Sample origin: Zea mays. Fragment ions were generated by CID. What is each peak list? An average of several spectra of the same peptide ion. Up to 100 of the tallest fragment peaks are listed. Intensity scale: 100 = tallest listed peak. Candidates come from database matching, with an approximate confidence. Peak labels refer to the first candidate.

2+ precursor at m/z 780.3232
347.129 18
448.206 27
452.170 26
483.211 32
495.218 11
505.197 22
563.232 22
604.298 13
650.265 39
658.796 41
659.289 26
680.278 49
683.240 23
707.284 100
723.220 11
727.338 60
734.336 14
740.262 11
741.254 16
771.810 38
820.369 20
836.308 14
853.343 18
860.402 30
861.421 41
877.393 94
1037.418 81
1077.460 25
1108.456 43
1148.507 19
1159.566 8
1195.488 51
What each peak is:
707.284 → y7+
877.393 → y9+
1037.418 → y10+
1195.488 → y12+
1108.456 → y11+
650.265 → y6+
771.810 → prec-NH3++
448.206 → y4+
452.170 → b4+
683.240 → b6+
563.232 → y5+
505.197 → b5-H2O+
820.369 → y8+
347.129 → b3-H2O+
853.343 → b8+
836.308 → b8-NH3+
740.262 → b7+
723.220 → b7-NH3+
Possible sequences:
#1 NSYSAC(cam)GLGSDGTDR (99%)
Elemental formula: C60H94N20O27S
Calculated monoisotopic mass: 1558.6318 Da
Intensity explained: 63%